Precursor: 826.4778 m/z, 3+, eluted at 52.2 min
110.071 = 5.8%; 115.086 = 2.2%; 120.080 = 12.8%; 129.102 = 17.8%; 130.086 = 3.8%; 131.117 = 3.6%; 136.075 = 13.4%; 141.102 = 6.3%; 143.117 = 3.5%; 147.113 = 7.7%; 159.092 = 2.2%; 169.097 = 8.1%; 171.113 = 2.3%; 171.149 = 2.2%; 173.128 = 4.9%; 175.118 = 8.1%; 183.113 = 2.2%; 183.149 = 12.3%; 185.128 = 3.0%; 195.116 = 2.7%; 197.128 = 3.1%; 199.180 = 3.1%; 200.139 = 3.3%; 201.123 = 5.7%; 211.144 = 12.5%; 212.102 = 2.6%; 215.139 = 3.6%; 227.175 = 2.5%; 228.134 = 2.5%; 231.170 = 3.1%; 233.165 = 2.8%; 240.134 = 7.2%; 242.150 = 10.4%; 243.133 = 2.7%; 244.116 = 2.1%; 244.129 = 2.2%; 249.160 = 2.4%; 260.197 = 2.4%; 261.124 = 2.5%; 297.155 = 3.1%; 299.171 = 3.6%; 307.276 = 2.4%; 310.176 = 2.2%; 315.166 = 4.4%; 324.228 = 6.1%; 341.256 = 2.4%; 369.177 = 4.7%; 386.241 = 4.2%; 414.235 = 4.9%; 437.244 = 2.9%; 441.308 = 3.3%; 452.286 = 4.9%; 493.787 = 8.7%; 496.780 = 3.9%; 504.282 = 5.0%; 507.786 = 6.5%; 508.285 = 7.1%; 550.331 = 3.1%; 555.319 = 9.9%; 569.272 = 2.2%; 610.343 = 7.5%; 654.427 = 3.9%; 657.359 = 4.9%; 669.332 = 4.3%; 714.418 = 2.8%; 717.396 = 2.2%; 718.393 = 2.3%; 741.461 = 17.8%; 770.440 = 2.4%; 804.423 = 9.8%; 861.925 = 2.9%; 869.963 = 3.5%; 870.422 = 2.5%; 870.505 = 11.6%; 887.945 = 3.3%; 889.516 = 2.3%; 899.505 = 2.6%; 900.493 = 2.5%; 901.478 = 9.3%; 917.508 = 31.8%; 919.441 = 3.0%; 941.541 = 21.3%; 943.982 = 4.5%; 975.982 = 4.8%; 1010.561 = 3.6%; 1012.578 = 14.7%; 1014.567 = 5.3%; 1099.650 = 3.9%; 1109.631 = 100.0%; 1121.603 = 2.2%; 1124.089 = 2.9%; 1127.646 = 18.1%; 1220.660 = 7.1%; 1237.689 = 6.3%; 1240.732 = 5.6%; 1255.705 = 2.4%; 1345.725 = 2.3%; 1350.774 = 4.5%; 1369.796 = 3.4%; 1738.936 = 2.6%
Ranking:
1) ISNVKDFLPILQPAAESGRPLLV, 0.99
Modified residues: none; Specificity: one end was not made by the enzyme; Residues the ladder does not order: I1-S2, K5-D6, G18-R19, P20-L21, L22-V23
Annotated peaks: 231.170: y2 | 441.308: y4 | 654.427: y6 | 741.461: y7 | 870.505: y8 | 941.541: y9 | 1012.578: y10 | 1109.631: y11 | 555.319: y11²⁺ | 1237.689: y12 | 1350.774: y13 | 201.123: b2 | 315.166: b3 | 414.235: b4 | 657.359: b6 | 804.423: b7 | 917.508: b8 | 1014.567: b9 | 507.786: b9²⁺ | 1127.646: b10 | 1240.732: b11 | 1220.660: y12-NH3 | 610.343: y12-H2O²⁺ | 183.113: b2-H2O | 297.155: b3-H2O | 899.505: b8-H2O | 173.128: a2 | 386.241: a4 | 889.516: a8 | 1099.650: a10 | 141.102: PA-CO internal | 169.097: PA internal | 183.149: LP-CO internal | 199.180: IL-CO internal | 211.144: LP internal | 227.175: IL internal | 240.134: PAA internal | 242.150: LQ internal | 244.129: KD internal | 324.228: LPI internal | 369.177: PAAE internal | 452.286: PILQ internal | 504.282: KDFL internal | 120.080: imm. F | 508.285: b9²⁺ isotope

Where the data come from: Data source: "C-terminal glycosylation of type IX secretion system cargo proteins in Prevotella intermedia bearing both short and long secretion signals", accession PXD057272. Taxonomy: Prevotella intermedia ATCC 25611 = DSM 20706. Peptides were generated by digestion with trypsin. Tandem mass spectra were obtained on Orbitrap Fusion Lumos.